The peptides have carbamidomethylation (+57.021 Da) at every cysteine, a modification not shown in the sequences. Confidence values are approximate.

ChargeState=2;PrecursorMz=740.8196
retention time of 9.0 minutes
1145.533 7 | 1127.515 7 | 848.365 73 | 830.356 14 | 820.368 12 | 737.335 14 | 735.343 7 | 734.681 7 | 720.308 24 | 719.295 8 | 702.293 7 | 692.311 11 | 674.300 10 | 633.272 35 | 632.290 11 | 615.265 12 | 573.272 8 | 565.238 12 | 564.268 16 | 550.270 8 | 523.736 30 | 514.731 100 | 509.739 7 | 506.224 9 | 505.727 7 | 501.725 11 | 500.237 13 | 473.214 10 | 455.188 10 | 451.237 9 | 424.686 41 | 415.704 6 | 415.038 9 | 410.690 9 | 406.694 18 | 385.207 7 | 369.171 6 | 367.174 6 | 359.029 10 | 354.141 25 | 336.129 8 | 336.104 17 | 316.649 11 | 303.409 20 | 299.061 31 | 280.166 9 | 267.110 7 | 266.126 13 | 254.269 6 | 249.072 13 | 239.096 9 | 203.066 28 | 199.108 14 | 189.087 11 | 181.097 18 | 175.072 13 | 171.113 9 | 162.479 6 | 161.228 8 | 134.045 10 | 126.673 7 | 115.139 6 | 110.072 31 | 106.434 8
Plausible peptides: {"SEHTQHQPTVSDD": 0.99}
Molecular formula: C59H89N19O26
Error: +1.4 ppm
Explained intensity: 70%
Cleavages seen: 9 of 12
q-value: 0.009
Protein match: DUF3386 family protein (NITINOP_3026, A0A0S4KXS5)
Position in protein: 2-14
Precursor neutral mass: 1479.625 Da
Termini: one end was not made by the enzyme
Annotated peaks: 110.072 imm H; 134.045 y1; 171.113 internal PT-CO; 175.072 internal SD-CO; 181.097 internal PT-H2O; 189.087 a2; 199.108 internal PT; 203.066 internal SD; 249.072 y2; 266.126 internal QH; 267.110 internal EH; 336.104 y3; 336.129 b3-H2O; 354.141 b3; 367.174 internal HTQ; 385.207 internal PTVS; 424.686 b7^2; 455.188 b4; 473.214 b8^2; 500.237 internal PTVSD; 514.731 b9-H2O^2; 523.736 b9^2; 564.268 b10-H2O^2; 565.238 b5-H2O; 573.272 b10^2; 615.265 y6-H2O; 633.272 y6; 674.300 b12^2; 692.311 a6; 702.293 b6-H2O; 720.308 b6; 820.368 a7; 830.356 b7-H2O; 848.365 b7; 1145.533 b10

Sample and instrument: Biological source: Candidatus Nitrospira inopinata. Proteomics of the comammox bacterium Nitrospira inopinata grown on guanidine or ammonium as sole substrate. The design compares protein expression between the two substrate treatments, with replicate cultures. For digestion, trypsin was used. These are HCD spectra acquired on Q Exactive HF.